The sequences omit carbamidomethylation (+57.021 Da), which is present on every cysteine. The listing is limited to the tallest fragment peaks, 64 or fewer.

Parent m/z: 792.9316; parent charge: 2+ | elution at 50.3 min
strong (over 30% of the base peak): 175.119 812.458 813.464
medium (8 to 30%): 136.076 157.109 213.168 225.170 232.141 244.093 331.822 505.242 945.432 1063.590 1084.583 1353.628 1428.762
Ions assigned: imm(Y) = 136.076, y1-H2O = 157.109, y1 = 175.119, y4-NH3 = 505.242, y7 = 945.432, b9 = 1063.590, y12 = 1428.762
Suggested sequence: RITVVAPYYPYSR (confidence 90%)
Modified residues: none
Elemental formula: C75H113N19O19
Explained intensity: 41%

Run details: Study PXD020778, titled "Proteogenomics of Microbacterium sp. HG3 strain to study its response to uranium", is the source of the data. The biological material was derived from Microbacterium sp. The sample: strain: HG3. The protein sample was treated with trypsin for digestion. Instrument = Q Exactive HF.